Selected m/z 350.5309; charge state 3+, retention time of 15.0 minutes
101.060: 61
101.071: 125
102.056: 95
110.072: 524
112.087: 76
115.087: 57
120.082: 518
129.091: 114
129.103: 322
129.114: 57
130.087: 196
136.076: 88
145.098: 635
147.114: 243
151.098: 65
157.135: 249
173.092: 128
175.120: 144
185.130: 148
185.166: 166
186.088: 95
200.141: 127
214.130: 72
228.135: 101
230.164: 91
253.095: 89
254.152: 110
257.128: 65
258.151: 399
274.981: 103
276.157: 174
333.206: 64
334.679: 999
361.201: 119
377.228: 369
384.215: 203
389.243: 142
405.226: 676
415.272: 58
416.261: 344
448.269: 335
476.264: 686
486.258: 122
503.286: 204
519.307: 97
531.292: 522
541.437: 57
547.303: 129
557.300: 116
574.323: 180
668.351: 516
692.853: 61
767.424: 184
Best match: RTFAANLEK
Probability: 99%
PTMs: none
Elemental formula: C46H76N14O14
Calculated mass: 1048.5665 Da
Precursor error: +4.1 ppm
Share of listed intensity explained: 42%
Backbone bonds with an ion: 6 of 8
Organism: Saccharomyces cerevisiae
Fragment ions: 102.056 = immonium E, 112.087 = immonium R-NH3, 120.082 = immonium F, 129.103 = y1-H2O, 129.114 = a1, 130.087 = y1-NH3, 147.114 = y1, 230.164 = a2, 257.128 = int(AAN), 276.157 = y2, 377.228 = a3, 389.243 = y3, 405.226 = b3, 448.269 = a4, 476.264 = b4, 486.258 = y4-NH3, 503.286 = y4, 519.307 = a5, 547.303 = b5, 557.300 = y5-NH3, 574.323 = y5

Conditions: Sample organism: Saccharomyces cerevisiae. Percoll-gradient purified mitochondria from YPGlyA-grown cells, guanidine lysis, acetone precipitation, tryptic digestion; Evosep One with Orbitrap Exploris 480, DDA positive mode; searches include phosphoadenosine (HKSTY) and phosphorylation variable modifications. Recorded for this sample: material: mitochondria; genotype: wild type; method: Orbitrap Exploris 480, DDA positive mode. Digestion enzyme: trypsin. Frag. method: HCD.